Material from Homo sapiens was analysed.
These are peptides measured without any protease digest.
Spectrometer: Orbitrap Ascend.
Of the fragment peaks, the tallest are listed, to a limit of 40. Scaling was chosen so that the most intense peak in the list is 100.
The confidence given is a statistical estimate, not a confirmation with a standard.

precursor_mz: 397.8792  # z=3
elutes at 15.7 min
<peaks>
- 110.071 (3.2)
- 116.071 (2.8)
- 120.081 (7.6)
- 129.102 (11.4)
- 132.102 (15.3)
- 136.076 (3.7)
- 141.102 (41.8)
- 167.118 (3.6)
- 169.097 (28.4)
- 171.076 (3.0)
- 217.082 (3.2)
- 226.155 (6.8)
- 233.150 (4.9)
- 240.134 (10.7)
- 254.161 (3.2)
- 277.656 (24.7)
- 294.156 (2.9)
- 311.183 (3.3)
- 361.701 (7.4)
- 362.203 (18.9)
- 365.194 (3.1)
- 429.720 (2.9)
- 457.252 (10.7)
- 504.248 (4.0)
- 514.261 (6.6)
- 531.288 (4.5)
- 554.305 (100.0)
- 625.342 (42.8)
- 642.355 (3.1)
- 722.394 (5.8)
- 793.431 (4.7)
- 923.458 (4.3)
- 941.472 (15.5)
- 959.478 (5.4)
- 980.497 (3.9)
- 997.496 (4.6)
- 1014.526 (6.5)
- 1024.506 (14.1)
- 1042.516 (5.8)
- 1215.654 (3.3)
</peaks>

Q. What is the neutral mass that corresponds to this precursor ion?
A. Neutral mass = 3 × (m/z − 1.00728) = 1190.616 Da.

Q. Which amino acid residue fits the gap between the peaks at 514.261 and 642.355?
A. The step is 128.094; lysine (K) has residue mass 128.095 and matches it.

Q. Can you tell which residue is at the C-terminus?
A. It is leucine or isoleucine (L/I).

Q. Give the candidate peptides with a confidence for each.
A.
  KPSNSKSETTL - 0.99

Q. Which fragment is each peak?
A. 132.102 [y1], 226.155 [b2], 233.150 [y2], 365.194 [b7^2+], 429.720 [b8^2+], 514.261 [b5], 642.355 [b6], 941.472 [b9-H2O], 959.478 [b9], 1042.516 [b10-H2O]

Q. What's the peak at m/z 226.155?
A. The ion b2 accounts for m/z 226.155: the first 2 residues (KP), charge 1+.

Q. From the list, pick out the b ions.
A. b2, b5, b6, b7, b8 and b9.

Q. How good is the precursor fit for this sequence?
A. Calculated m/z: 397.8787; error: +1.2 ppm.